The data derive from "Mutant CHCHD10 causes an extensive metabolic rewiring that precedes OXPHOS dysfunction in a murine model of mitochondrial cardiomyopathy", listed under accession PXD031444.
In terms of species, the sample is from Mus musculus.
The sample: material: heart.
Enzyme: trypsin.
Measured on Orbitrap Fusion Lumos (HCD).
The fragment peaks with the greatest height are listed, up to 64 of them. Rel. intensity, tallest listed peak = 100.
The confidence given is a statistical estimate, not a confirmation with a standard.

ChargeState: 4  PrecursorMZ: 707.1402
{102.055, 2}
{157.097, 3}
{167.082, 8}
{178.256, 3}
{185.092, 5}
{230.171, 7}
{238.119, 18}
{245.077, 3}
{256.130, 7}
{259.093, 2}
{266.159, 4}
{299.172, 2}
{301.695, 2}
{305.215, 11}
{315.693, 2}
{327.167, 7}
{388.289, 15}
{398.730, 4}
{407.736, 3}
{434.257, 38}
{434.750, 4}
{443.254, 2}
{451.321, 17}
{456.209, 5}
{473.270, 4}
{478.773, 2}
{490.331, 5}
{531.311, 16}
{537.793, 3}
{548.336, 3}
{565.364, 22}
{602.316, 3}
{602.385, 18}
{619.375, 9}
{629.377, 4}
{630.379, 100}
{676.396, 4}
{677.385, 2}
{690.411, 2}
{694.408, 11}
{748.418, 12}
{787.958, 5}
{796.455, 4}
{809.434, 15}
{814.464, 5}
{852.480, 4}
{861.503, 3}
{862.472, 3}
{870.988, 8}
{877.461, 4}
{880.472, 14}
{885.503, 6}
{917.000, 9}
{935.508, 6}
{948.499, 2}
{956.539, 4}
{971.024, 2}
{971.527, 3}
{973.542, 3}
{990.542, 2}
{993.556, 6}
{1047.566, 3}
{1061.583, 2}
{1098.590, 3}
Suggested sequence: [TMTpro]-EPVPSAAEGK[TMTpro]EELADENK[TMTpro] (very strong, 99%)
Elemental formula: C104[13C]21H204N24[15N]6O42
Calculated mass: 2824.5276 Da
Precursor mass error: +1.4 ppm
Backbone bonds with an ion: 15 of 17
Source protein: Caveolae-associated protein 2 (Cavin2, Q63918)
Species: Mus musculus
Precursor neutral mass: 2824.532 Da
Residues the ladder does not order: P4-S5, G9-K10
Marked peaks: 630.379 = b3, 434.257 = b1, 565.364 = y2, 238.119 = int PSA-H2O, 602.385 = a3, 451.321 = y1, 531.311 = b2, 809.434 = y4, 880.472 = y5, 748.418 = int EGK[TMTpro]E, 305.215 = tag ion, 694.408 = y3, 619.375 = int EGK[TMTpro], 917.000 = b12 2+, 167.082 = int PS-H2O, 870.988 = y10 2+, 256.130 = int PSA, 327.167 = int PSAA, 885.503 = b6, 993.556 = y6, 935.508 = y11 2+, 185.092 = int PS, 456.209 = int PSAAE, 814.464 = b5, 490.331 = int GK[TMTpro], 787.958 = b10 2+, 676.396 = y3-H2O, 796.455 = b5-H2O, 852.480 = b11 2+, 956.539 = b7, 971.527 = y12 2+ isotope, 1098.590 = y15 2+, 548.336 = y2-NH3, 973.542 = b13 2+, 157.097 = int PS-CO, 245.077 = int DE, 971.024 = y12 2+, 690.411 = int AEGK[TMTpro], 102.055 = immonium E, 259.093 = int EE, 677.385 = y3-NH3